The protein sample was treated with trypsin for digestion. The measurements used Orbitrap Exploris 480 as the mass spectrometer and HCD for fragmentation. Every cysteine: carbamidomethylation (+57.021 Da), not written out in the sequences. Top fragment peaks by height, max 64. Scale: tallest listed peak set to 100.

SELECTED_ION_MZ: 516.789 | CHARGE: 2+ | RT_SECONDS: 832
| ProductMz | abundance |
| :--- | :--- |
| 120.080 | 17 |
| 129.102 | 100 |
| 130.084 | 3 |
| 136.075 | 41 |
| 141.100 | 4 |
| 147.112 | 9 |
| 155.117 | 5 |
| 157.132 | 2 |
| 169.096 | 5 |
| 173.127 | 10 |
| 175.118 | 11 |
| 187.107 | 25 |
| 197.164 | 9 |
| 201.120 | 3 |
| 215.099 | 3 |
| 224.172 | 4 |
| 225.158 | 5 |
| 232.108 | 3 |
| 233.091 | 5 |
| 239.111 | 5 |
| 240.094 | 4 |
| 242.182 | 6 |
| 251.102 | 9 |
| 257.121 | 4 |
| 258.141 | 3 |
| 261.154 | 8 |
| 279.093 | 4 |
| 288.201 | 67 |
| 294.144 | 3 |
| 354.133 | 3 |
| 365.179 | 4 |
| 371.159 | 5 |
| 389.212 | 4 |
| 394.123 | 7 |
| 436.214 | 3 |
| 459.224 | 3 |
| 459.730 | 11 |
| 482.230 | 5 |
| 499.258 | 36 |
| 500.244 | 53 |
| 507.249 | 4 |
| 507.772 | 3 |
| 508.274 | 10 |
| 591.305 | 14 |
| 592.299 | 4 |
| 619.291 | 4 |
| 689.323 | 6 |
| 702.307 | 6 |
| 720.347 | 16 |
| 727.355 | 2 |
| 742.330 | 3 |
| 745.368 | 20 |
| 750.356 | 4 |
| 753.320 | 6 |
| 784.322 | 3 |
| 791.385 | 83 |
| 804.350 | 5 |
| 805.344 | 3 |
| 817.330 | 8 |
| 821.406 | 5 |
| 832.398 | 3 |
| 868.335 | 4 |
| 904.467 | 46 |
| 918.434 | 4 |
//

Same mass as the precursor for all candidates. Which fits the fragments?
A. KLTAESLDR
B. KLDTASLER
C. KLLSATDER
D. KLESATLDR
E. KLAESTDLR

It's E: KLAESTDLR. Matched b and y ions: 4 for A, 4 for B, 4 for C, 4 for D and 8 for E.

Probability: 99%
Peak identities:
y1+: 175.118
y2+: 288.201
y5+: 591.305
y6+: 720.347
y7+: 791.385
y8+: 904.467
b2+: 242.182
b7+: 745.368
b2-H2O+: 224.172
b2-NH3+: 225.158
b7-H2O+: 727.355
parent-NH3++: 508.274